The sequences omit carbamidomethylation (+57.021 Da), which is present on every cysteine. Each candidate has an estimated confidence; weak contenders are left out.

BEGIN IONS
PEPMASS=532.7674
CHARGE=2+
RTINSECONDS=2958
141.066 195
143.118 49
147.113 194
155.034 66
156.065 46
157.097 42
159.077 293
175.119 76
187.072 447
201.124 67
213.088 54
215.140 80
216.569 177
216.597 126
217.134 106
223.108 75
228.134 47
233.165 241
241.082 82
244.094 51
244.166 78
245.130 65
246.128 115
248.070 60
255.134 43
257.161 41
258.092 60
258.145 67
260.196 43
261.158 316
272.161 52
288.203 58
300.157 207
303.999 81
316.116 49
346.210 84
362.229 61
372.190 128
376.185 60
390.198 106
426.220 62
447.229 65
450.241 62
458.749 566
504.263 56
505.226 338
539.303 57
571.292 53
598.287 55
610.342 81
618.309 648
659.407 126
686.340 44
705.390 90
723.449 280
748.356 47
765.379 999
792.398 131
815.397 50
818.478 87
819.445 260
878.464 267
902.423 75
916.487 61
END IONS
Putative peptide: GEIFLDENK (prob. 99%)
Mods: none
Molecular formula: C47H73N11O17
Precursor mass error: +1.6 ppm
Share of listed intensity explained: 48%
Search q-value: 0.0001
Stretches of unproven order: none
Interpreted peaks: y_1 +K (147.11), y_2 +N (261.16), y_3 +E (390.20), y_4 +D (505.23), y_5 +L (618.31), y_6 +F (765.38), y_7 +I (878.46), y_8²⁺ +E (504.26), b_2 +GE (187.07), b_3 +I (300.16), b_4 +F (447.23), y_3-H2O (372.19), y_6-NH3 (748.36), a_2 (159.08), a_3 (272.16), EN internal (244.09), FLD internal (376.19)

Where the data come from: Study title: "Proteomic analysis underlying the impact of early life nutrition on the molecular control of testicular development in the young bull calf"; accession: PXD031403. Organism of origin: Bos taurus. Sample details: material: testes parenchyma. Peptides were produced with trypsin as the protease. Instrument: Q Exactive, HCD.